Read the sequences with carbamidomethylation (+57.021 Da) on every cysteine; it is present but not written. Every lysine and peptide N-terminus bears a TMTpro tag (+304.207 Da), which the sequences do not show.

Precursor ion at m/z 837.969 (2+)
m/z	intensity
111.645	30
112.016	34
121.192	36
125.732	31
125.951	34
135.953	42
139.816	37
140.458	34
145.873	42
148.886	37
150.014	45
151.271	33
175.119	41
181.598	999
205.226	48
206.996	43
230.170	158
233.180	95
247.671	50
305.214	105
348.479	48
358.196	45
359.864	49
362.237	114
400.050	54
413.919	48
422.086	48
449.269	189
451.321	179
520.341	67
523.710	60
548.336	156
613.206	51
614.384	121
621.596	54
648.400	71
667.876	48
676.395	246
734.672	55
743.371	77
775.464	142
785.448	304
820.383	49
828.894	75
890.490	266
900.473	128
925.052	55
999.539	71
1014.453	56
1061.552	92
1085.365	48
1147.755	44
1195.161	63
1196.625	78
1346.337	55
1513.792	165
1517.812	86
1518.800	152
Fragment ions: 785.448 y4, 890.490 b6, 676.395 b4, 449.269 b2, 451.321 y1, 548.336 b3, 775.464 b5, 900.473 y5, 614.384 y2, 362.237 b1, 305.214 tag ion, 1061.552 b8, 999.539 y6, 648.400 a4, 520.341 a3
Rank 1: GSVQVDGNYK
Reliability: 99%
Mods: only the fixed ones
Molecular formula: C61[13C]14H121N15[15N]4O23
Calculated mass: 1673.9234 Da
Intensity explained: 40%
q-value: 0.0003
Order not shown by the fragments: G7-N8

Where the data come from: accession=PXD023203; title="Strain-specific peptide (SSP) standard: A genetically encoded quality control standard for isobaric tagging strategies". Sampled organism(s): Mus musculus. Sample conditions: material: liver; mixed channels: liver from 8 mouse strains (129S1/SvImJ, A/J, C57BL/6J, CAST/EiJ, NOD/ShiLtJ, NZO/HlLtJ, PWK/PhJ, WSB/EiJ). Protein digestion was performed with trypsin. The mass spectrometer used was Orbitrap Eclipse, with HCD as the fragmentation method.